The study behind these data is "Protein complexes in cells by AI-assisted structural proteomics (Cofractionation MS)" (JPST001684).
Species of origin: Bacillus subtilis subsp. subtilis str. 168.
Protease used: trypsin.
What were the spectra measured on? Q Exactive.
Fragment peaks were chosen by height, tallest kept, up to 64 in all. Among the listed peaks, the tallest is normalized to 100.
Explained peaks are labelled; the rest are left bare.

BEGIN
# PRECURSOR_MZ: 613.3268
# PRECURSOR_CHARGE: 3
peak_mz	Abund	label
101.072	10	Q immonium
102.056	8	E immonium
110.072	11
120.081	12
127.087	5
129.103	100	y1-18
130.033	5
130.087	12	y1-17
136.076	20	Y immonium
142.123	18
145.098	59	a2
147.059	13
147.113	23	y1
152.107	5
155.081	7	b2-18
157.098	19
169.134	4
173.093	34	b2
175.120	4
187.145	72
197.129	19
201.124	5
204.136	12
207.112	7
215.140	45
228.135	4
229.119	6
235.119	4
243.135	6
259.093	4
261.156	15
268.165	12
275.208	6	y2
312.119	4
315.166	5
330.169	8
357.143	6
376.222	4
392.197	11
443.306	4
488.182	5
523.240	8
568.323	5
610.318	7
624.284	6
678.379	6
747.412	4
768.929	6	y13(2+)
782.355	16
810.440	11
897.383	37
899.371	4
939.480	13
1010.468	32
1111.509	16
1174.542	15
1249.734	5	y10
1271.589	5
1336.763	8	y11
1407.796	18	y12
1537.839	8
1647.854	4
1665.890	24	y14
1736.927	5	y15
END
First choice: TAEEASSYIRDVIQKK
Confidence: 99%
Runners-up: none close
Modified residues: none
Precursor error: +0.2 ppm
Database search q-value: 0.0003
Protein match: Lactate utilization protein B (lutB, O07021)
Position in protein: 89-104
Organism: Bacillus subtilis
Measured neutral mass: 1836.959 Da
Order taken from the database: S7-Q14